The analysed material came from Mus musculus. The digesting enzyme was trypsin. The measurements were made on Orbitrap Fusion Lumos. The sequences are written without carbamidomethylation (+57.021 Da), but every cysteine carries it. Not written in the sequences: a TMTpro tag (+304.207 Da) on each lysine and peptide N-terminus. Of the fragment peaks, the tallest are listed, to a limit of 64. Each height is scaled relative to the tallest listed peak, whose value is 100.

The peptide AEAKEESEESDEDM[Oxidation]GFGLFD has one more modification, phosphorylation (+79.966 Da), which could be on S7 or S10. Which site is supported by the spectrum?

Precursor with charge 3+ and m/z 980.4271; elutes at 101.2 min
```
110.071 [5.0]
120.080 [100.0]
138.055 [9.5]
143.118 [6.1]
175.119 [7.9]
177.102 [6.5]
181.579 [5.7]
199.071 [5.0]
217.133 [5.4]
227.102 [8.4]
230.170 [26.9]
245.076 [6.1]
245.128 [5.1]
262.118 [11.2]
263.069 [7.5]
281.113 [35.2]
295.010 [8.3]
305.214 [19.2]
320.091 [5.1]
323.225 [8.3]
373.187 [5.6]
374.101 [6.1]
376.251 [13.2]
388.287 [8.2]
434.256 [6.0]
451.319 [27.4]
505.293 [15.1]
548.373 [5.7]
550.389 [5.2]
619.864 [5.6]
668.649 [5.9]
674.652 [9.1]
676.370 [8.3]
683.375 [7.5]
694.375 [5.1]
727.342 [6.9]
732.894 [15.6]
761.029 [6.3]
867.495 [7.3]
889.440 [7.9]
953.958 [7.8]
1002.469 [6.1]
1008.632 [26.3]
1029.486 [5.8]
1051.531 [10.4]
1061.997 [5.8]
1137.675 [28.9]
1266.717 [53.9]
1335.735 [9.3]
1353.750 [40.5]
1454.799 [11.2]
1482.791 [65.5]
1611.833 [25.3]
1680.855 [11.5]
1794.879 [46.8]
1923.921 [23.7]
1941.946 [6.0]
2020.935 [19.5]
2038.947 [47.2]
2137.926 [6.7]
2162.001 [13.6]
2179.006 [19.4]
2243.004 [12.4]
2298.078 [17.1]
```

Site = S10; peptide = AEAKEESEES[Phospho]DEDM[Oxidation]GFGLFD. b7 at 1353.750, b8 at 1482.791 and b9 at 1611.833 can be explained by S10 but not by S7.

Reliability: 99%
Assigned peaks:
immonium F	120.080
DE internal	245.076
GFG internal	262.118
DM[Oxidation] internal	263.069
y2	281.113
whole tag	305.214
DM[Oxidation]G internal	320.091
b1	376.251
b2	505.293
b8-H2O++	732.894
b4	1008.632
b5	1137.675
b6	1266.717
b7-H2O	1335.735
b7	1353.750
a8	1454.799
b8	1482.791
b9	1611.833
b10-H3PO4	1680.855
b13	2137.926